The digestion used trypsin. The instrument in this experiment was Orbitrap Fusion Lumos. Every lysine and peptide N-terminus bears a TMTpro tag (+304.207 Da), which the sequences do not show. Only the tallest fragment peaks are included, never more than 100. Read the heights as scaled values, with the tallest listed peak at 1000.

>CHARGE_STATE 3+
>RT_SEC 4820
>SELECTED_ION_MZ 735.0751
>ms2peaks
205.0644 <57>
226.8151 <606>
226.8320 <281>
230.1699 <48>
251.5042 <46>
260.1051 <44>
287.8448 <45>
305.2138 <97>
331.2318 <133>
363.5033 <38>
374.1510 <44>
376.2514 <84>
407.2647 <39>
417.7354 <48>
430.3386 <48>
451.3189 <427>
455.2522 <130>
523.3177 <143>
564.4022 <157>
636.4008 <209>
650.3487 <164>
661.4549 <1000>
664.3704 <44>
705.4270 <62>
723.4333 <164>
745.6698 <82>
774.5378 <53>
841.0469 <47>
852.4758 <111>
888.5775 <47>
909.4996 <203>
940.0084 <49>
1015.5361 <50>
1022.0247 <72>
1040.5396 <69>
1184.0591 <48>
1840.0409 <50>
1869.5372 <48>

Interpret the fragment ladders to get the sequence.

Given a precursor m/z of 735.0751 and a charge of 3+, the neutral mass equals 2202.203 Da.

Stepping through the y ions from the C-terminus, beginning from water plus a proton (19.018):
y1 451.3189: +432.3011 = K(+304.21)
y2 564.4022: +113.0833 = L/I
y3 661.4549: +97.0527 = P
y4 774.5378: +113.0829 = L/I
y5 888.5775: +114.0397 = N
MH+ exceeds the last y ion by 1314.63, corresponding to a gap, left open

From a start of one proton (1.007), the b ions read from the N-terminal end:
b1 376.2514: +375.2441 = A with the terminal +304.21
b2 523.3177: +147.0663 = F
b3 636.4008: +113.0831 = L/I
b4 723.4333: +87.0325 = S
b5 852.4758: +129.0425 = E
b6 909.4996: +57.0238 = G
b7 1040.5396: +131.0400 = M

From b 1040.5396, y 888.5775 and the neutral mass: 275.10 = possibly M(+15.99) + Q

The steps fix AFLSEGM[gap 275.10]NLPLK, where a mass stands for residues that they leave open. Leu and Ile weigh the same, so both are written L.

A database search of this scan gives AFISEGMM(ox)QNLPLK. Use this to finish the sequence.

275.10 = M(ox)Q (calculated 275.094)
The whole peptide comes to 2202.204 Da, against 2202.203 measured.

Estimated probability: 0.95
Also possible: AFISEGM(ox)MQNLPLK (prob. 0.05)
Peak assignments under the best match:
  451.3189 y1
  564.4022 y2
  661.4549 y3
  331.2318 y3++
  774.5378 y4
  888.5775 y5
  376.2514 b1
  523.3177 b2
  636.4008 b3
  723.4333 b4
  852.4758 b5
  909.4996 b6
  1040.5396 b7
  705.4270 b4-H2O
  305.2138 tag ion